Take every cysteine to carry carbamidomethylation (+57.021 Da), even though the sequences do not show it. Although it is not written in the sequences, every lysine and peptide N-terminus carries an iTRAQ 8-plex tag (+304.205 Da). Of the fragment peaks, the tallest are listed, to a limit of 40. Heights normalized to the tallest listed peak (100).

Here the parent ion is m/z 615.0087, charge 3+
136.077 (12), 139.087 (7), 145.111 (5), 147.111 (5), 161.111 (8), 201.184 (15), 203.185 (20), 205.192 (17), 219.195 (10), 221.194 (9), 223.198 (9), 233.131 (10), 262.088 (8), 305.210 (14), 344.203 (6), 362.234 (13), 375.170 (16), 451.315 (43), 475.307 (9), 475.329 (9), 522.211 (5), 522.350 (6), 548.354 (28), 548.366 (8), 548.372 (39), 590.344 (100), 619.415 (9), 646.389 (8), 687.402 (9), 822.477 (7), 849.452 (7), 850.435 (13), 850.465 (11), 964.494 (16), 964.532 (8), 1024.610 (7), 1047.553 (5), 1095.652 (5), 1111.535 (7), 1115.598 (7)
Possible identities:
1. GLDPYNM(+15.99)LAPK (prob. 0.99)
Elemental formula: C69[13C]14H135N19[15N]2O23S
Precursor mass error: -6.9 ppm
From protein: Cytochrome c oxidase subunit 5B, mitochondrial (COX5B, A0ABI7XUB4)
Position in protein: 58-68
Organism: Felis catus
Measured neutral mass: 1842.004 Da
Residues the ladder does not order: L2-D3
Fragment annotation: 136.077 -> imm. Y, 362.234 -> b(1), 375.170 -> int NM(+15.99)L, 451.315 -> y(1), 548.372 -> y(2), 590.344 -> b(3), 619.415 -> y(3), 687.402 -> b(4), 850.465 -> b(5), 964.494 -> b(6), 1111.535 -> b(7)

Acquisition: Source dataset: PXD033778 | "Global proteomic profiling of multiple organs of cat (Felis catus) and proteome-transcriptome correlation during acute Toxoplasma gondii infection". In terms of species, the sample is from Felis catus. The protein sample was treated with trypsin for digestion. The measurements were made on TripleTOF 5600.